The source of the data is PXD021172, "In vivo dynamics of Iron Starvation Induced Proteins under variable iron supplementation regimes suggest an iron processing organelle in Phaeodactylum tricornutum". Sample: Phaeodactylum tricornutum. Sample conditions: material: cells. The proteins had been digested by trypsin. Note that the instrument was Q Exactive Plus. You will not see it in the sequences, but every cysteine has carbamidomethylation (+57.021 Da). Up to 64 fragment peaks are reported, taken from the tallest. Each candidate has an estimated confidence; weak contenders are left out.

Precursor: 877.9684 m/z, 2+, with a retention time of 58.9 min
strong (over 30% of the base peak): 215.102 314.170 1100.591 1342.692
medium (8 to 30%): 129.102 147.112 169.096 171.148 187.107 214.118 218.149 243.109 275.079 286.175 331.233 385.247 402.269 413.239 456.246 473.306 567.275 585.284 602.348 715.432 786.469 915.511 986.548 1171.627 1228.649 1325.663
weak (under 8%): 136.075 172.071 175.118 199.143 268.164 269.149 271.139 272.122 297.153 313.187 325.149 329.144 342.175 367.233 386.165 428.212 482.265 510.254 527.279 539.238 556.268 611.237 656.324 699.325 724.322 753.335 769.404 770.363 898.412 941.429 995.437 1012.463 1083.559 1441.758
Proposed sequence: VDVVNGANAEAIEAAIAK [0.99]
Chemical formula: C75H127N21O27; Theoretical neutral mass: 1753.9210 Da; Matched intensity: 81%; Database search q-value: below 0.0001; Taxon: Phaeodactylum tricornutum; Measured neutral mass: 1753.922 Da; Residues whose order the peaks leave open: V1-D2
Marked peaks: 147.112 y1 +K | 218.149 y2 +A | 331.233 y3 +I | 402.269 y4 +A | 473.306 y5 +A | 602.348 y6 +E | 715.432 y7 +I | 786.469 y8 +A | 915.511 y9 +E | 986.548 y10 +A | 1100.591 y11 +N | 1171.627 y12 +A | 1228.649 y13 +G | 1342.692 y14 +N | 1441.758 y15 +V | 215.102 b2 +VD | 314.170 b3 +V | 413.239 b4 +V | 527.279 b5 +N | 129.102 y1-H2O | 385.247 y4-NH3 | 1083.559 y11-NH3 | 1325.663 y14-NH3 | 510.254 b5-NH3 | 567.275 b6-NH3 | 187.107 a2 | 286.175 a3 | 171.148 VV-CO internal | 172.071 NG internal | 199.143 VV internal | 214.118 VN internal | 243.109 NGA internal | 271.139 VNG internal | 272.122 AEA internal | 313.187 VVN internal | 342.175 VNGA internal | 386.165 ANAE internal | 428.212 DVVN internal